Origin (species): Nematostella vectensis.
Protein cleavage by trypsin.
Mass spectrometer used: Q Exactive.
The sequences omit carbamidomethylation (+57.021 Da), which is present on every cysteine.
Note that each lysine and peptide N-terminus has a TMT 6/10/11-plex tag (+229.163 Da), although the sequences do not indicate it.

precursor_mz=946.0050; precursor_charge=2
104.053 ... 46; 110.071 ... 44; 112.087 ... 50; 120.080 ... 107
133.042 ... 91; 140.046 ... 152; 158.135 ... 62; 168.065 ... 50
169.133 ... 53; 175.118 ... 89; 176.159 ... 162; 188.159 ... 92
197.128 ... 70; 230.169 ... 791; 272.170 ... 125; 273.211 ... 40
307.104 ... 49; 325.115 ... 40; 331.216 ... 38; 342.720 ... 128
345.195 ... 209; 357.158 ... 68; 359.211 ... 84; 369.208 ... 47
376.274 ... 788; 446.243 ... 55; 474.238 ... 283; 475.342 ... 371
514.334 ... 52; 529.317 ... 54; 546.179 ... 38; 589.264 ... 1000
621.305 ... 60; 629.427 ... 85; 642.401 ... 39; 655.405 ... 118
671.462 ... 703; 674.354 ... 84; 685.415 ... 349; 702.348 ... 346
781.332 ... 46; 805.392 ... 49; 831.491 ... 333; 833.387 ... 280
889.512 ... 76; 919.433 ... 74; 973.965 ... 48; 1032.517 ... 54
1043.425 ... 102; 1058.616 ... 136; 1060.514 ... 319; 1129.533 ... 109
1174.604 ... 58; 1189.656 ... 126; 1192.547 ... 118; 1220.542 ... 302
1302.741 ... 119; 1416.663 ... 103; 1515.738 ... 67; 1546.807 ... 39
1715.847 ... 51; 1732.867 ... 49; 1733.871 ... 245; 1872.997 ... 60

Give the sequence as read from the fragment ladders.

The precursor is at m/z 946.0050, its charge is 2+, and its neutral mass is 1889.995 Da.

y fragments, read from the C-terminus, starting with one water and one proton (19.018):
y1 376.274: +357.256 = K(+229.16)
y2 475.342: +99.068 = V
y4 671.462: +196.120 = a gap consistent with P + V
y5 831.491: +160.029 = C(+57.02)
y7 1058.616: +227.125 = a gap consistent with A + R, or L/I + N, or Q + V
y8 1189.656: +131.040 = M
y9 1302.741: +113.085 = L/I
y11 1546.807: +244.066 = a gap consistent with D + E
Remaining mass between the last y ion and MH+: 344.20 = D with the terminal +229.16

b series (read from the N-terminus; start 1.007, a proton):
b1 345.195: +344.188 = D with the terminal +229.16
b2 474.238: +129.043 = E
b3 589.264: +115.026 = D
b4 702.348: +113.084 = L/I
b5 833.387: +131.039 = M
b7 1060.514: +227.127 = a gap consistent with A + R, or L/I + N, or Q + V
b8 1220.542: +160.028 = C(+57.02)
b10 1416.663: +196.121 = a gap consistent with P + V
b11 1515.738: +99.075 = V
What is left from the last b ion to MH+ less water: 357.25 = K(+229.16)

Putting the steps together: DEDLM[227.127 Da]C[196.121 Da]VK. This is not a full sequence. Any L could be I.

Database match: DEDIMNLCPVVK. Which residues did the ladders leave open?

The gap of 227.127 is NL, calculated 227.127.
The gap of 196.121 is PV, calculated 196.121.
Whole peptide: calculated 1890.000 Da, measured 1889.995.

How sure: secure, 99%
Matched peaks:
  104.05 imm. M
  133.04 imm. C(cam)
  169.13 int(PV-28)
  197.13 int(PV)
  230.17 intact tag
  345.20 b1
  357.16 int(CPV)
  376.27 y1
  446.24 a2
  474.24 b2
  475.34 y2
  589.26 b3
  671.46 y4
  674.35 a4
  702.35 b4
  805.39 a5
  831.49 y5
  833.39 b5
  1032.52 a7
  1058.62 y7
  1060.51 b7
  1189.66 y8
  1192.55 a8
  1220.54 b8
  1302.74 y9
  1416.66 b10
  1515.74 b11
  1546.81 y11